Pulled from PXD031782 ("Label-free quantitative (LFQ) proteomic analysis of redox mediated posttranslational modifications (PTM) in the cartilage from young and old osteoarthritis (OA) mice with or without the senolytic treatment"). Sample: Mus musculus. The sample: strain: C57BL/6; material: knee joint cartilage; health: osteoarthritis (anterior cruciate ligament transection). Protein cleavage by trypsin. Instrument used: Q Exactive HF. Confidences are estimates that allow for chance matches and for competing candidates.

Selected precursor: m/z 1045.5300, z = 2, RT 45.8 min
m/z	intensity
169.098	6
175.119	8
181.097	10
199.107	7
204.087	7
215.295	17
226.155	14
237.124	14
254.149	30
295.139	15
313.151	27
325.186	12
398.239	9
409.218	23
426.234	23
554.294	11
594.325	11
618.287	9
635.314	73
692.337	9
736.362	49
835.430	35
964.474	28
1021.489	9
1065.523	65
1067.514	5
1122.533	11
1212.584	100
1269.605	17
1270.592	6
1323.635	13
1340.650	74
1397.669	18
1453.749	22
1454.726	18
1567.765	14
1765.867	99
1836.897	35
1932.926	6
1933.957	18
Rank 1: (+57.02)-VPAPTNLQFTEVTPESFR
ID confidence: more likely than not
Lower-ranked matches: none
Observed mass: 2089.045 Da
Fragment ions:
- 175.119: y1+
- 409.218: y3+
- 635.314: y5+
- 736.362: y6+
- 835.430: y7+
- 964.474: y8+
- 1065.523: y9+
- 1212.584: y10+
- 1340.650: y11+
- 1453.749: y12+
- 1567.765: y13+
- 1765.867: y15+
- 1836.897: y16+
- 1933.957: y17+
- 254.149: b2+
- 325.186: b3+
- 618.287: y5-NH3+
- 1323.635: y11-NH3+
- 226.155: a2+
- 169.098: internal PA
- 181.097: internal PT-H2O
- 199.107: internal PT
- 295.139: internal PTN-H2O
- 313.151: internal PTN
- 426.234: internal PTNL
- 554.294: internal PTNLQ
- 594.325: internal PAPTNL